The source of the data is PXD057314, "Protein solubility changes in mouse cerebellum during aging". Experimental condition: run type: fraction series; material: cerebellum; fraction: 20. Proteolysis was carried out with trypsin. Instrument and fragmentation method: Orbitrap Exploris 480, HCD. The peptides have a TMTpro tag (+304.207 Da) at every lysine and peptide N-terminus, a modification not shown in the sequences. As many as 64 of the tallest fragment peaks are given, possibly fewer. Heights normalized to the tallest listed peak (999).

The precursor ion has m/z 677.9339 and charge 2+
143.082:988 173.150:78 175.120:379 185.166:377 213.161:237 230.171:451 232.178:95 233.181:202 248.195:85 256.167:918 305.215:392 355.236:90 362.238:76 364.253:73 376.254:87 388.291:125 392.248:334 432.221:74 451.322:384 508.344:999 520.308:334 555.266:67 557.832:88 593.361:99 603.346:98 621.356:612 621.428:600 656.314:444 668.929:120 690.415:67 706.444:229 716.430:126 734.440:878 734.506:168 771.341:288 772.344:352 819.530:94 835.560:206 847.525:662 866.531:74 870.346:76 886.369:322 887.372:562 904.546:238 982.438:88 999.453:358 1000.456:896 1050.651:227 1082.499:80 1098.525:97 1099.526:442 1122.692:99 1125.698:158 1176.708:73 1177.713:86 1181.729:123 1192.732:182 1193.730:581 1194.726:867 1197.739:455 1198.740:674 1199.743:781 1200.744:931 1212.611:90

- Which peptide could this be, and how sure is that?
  {"SQTLLGK": 0.99}

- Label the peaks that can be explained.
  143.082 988 ?
173.150 78 ?
175.120 379 ?
185.166 377 ?
213.161 237 ?
230.171 451 ?
232.178 95 ?
233.181 202 ?
248.195 85 ?
256.167 918 ?
305.215 392 whole tag
355.236 90 ?
362.238 76 ?
364.253 73 a1
376.254 87 ?
388.291 125 ?
392.248 334 b1
432.221 74 ?
451.322 384 y1
508.344 999 y2
520.308 334 b2
555.266 67 ?
557.832 88 ?
593.361 99 a3
603.346 98 b3-H2O
621.356 612 b3
621.428 600 y3
656.314 444 ?
668.929 120 parent-H2O^2
690.415 67 ?
706.444 229 a4
716.430 126 b4-H2O
734.440 878 b4
734.506 168 y4
771.341 288 ?
772.344 352 ?
819.530 94 a5
835.560 206 y5
847.525 662 b5
866.531 74 ?
870.346 76 ?
886.369 322 ?
887.372 562 ?
904.546 238 b6
982.438 88 ?
999.453 358 ?
1000.456 896 ?
1050.651 227 ?
1082.499 80 ?
1098.525 97 ?
1099.526 442 ?
1122.692 99 ?
1125.698 158 ?
1176.708 73 ?
1177.713 86 ?
1181.729 123 ?
1192.732 182 ?
1193.730 581 ?
1194.726 867 ?
1197.739 455 ?
1198.740 674 ?
1199.743 781 ?
1200.744 931 ?
1212.611 90 ?

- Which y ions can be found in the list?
  y1, y2, y3, y4 and y5.